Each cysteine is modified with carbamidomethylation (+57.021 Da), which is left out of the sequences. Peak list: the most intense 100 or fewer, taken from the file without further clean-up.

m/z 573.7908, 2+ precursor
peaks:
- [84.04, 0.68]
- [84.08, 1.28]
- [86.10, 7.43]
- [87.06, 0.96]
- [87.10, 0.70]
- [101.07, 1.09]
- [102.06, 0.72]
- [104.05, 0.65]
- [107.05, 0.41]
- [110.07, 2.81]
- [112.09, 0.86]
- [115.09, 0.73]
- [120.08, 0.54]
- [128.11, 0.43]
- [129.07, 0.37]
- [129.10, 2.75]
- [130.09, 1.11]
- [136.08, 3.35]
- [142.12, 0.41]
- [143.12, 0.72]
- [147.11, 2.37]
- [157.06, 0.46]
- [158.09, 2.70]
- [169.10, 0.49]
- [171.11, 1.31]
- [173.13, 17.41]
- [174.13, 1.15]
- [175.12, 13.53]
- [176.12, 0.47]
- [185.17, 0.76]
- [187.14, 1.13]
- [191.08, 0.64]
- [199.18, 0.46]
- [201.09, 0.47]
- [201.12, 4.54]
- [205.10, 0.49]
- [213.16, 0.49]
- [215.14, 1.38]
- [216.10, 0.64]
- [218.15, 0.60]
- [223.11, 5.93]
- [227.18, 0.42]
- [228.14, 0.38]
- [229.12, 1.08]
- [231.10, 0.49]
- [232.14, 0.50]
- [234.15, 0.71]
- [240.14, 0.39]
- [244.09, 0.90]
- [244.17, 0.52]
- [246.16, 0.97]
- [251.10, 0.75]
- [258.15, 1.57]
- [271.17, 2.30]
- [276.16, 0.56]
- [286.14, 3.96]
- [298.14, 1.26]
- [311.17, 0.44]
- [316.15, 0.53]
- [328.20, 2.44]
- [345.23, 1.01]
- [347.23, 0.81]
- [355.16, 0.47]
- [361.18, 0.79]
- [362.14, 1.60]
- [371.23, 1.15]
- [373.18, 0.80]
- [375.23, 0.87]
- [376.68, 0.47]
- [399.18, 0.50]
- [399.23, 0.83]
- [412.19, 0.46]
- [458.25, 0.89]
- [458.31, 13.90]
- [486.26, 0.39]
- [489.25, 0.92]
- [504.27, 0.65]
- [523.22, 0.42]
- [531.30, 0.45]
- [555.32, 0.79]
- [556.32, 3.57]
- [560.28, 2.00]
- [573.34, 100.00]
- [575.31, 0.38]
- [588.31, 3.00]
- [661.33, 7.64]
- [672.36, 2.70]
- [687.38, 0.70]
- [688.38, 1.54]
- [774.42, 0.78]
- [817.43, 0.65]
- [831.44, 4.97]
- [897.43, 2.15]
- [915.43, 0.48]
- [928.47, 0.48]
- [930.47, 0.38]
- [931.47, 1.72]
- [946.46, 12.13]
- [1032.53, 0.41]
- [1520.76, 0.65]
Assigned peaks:
175.12,y1 +R
489.25,y4 +NAE
560.28,y5 +A
661.33,y6 +T
774.42,y7 +I
831.44,y8 +G
946.46,y9 +D
201.12,b2 +TV
316.15,b3 +D
373.18,b4 +G
486.26,b5 +I
158.09,y1-NH3
298.14,b3-H2O
355.16,b4-H2O
173.13,a2
143.12,internal-GI-CO
171.11,internal-GI
187.14,internal-IT-CO
201.09,internal-AE
215.14,internal-IT
286.14,internal-DGI
84.04,imm(E-H2O)
86.10,imm(L/I)
87.06,imm(N)
102.06,imm(E)
112.09,imm(R-NH3)
87.10,imm(L/I) isotope
174.13,a2 isotope
176.12,y1 isotope
Proposed peptide: TVDGITANAER - secure
Calculated monoisotopic mass: 1145.5677 Da
Error: -0.5 ppm
Explained intensity: 33%
Cleavages seen: 7 of 10
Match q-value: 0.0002
Protein: Fumarate hydratase class II (fumC, A0ABY3YZL9)
Residues: 384-394
Species: Streptomyces rimosus
Measured neutral mass: 1145.567 Da

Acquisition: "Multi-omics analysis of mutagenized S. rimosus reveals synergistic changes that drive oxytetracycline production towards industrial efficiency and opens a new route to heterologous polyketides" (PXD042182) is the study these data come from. Sample from Streptomyces rimosus subsp. rimosus. Proteins were digested with trypsin. MS instrument: Q Exactive HF. Fragments with a clear isotope pattern were recalculated as singly charged ions.